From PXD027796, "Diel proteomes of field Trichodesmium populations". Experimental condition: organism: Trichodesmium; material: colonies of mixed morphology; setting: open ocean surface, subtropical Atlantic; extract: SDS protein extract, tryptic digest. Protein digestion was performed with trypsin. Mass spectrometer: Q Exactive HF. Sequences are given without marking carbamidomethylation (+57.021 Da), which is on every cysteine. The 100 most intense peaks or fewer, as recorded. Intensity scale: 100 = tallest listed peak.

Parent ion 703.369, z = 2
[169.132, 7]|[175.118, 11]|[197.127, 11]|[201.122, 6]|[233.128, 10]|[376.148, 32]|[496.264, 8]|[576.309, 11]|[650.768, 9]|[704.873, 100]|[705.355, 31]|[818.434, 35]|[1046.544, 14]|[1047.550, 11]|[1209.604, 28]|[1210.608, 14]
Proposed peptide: VPYDLLESISNR (confidence 99%)
Mods: none | Molecular formula: C62H100N16O21 | Bond coverage: 6 of 11 | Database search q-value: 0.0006 | Neutral mass: 1404.723 Da | Order not shown by the fragments: V1-P2, D4-L5, S8-N11
Peak labels:
169.132: a2
175.118: y1
197.127: b2
201.122: internal-SI
376.148: internal-PYD
576.309: y5
705.355: y6
818.434: y7
1046.544: y9
1047.550: y9 iso1
1209.604: y10
1210.608: y10 iso1